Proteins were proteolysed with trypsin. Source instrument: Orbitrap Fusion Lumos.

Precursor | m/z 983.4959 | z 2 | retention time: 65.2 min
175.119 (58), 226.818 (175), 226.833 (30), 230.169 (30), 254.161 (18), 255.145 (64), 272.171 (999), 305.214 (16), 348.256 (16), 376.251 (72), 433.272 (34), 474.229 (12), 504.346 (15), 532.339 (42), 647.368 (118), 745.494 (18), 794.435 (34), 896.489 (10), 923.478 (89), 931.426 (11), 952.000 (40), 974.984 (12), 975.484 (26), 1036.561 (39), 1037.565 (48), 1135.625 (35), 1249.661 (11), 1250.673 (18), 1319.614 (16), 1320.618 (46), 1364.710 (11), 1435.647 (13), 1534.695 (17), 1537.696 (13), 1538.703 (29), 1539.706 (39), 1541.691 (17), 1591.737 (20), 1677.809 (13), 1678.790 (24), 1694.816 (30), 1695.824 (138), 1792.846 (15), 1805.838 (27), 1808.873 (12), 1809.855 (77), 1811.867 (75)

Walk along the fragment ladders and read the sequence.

From precursor m/z 983.4959 and charge 2+, the neutral mass comes to 1964.977 Da.

y series, C-terminal end first, starting from the mass of water plus a proton (19.018):
y1 175.119: +156.101 = R
y2 272.171: +97.052 = P
y4 474.229: +202.058 = a gap, perhaps A + M, or C + V, or D + S
y ion 1319.614: +845.385 = an open gap
Gap from the last y ion to MH+: 646.37 = a gap, perhaps R + W, after taking off the terminal +304.21

b ladder, read from the N-terminal end, beginning with a proton (1.007):
b1 376.251: +375.244 = A with the terminal +304.21
b2 433.272: +57.021 = G
b3 532.339: +99.067 = V
b4 647.368: +115.029 = D
b5 794.435: +147.067 = F
b6 923.478: +129.043 = E
b7 1036.561: +113.083 = L/I
b8 1135.625: +99.064 = V
b9 1249.661: +114.036 = N
b ion 1694.816: +445.155 = an open gap
MH+ less water exceeds the last b ion by 253.16, corresponding to a gap, perhaps P + R

Joining the ladders at b 1249.661 and y 474.229: 243.10 = a gap, perhaps D + Q, or E + N, or G + W

These steps get as far as (tmtpro)-AGVDFELVN<243.10><202.058>PR, leaving the gaps open. Each L may be isoleucine.

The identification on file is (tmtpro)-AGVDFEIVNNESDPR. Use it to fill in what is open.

243.10 Da is NE, whose residues add up to 243.086.
202.058 Da is SD, whose residues add up to 202.059.
Calculated mass 1964.976 Da; observed 1964.977 Da.

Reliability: 0.99
Identified fragments: 175.119 -> y1, 254.161 -> y2-H2O, 255.145 -> y2-NH3, 272.171 -> y2, 305.214 -> tag ion, 348.256 -> a1, 376.251 -> b1, 433.272 -> b2, 474.229 -> y4, 504.346 -> a3, 532.339 -> b3, 647.368 -> b4, 794.435 -> b5, 923.478 -> b6, 974.984 -> p-NH3++, 975.484 -> p-NH3++ iso1, 1036.561 -> b7, 1037.565 -> b7 iso1, 1135.625 -> b8, 1249.661 -> b9, 1319.614 -> y11, 1694.816 -> b13